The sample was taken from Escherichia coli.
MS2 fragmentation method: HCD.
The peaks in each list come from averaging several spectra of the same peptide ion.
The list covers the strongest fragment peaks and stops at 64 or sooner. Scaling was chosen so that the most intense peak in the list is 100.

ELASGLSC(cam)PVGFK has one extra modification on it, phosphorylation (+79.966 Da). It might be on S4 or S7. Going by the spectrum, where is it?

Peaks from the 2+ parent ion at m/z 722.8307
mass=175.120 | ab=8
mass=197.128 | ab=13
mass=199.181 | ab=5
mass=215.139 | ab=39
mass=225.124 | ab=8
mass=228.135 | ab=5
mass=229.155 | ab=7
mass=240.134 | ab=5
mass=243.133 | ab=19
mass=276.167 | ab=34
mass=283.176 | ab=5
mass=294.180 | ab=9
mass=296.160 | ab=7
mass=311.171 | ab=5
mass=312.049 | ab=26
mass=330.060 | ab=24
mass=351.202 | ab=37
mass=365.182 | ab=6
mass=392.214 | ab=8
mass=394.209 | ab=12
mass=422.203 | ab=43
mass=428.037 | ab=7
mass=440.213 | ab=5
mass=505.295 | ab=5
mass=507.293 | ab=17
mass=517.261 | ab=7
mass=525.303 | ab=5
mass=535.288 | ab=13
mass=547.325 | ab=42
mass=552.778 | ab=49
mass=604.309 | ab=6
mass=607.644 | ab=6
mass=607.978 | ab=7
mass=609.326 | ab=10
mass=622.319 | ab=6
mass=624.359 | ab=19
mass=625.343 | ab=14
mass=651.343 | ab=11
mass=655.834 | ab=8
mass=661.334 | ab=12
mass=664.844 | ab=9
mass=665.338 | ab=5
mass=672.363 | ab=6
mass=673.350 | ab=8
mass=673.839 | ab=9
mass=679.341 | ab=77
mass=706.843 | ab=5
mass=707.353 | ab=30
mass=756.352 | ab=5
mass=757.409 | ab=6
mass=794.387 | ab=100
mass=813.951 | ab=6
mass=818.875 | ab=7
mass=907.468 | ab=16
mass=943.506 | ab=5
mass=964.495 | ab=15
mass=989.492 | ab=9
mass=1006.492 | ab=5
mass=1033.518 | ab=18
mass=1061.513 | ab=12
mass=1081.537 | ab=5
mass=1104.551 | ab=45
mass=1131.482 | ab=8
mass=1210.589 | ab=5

Evidence: y7 at 794.387, y8 at 907.468 and y9 at 964.495. Fits S4. Does not fit S7. site: S4 | peptide: ELAS(ph)GLSC(cam)PVGFK.

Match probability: 99%
Ion assignments: {"y2": 294.180, "y3": 351.202, "y5": 547.325, "y6": 707.353, "y7": 794.387, "y8": 907.468, "y9": 964.495, "y10": 1131.482, "b2": 243.133, "y2-H2O": 276.167, "y10-H3PO4": 1033.518, "y10-H3PO4(2+)": 517.261, "y11-H3PO4": 1104.551, "y11-H3PO4(2+)": 552.778, "y12-H3PO4(2+)": 609.326, "b2-H2O": 225.124, "b3-H2O": 296.160, "b5-H3PO4": 440.213, "a2": 215.139, "precursor-H3PO4(2+)": 673.839, "internal PV": 197.128}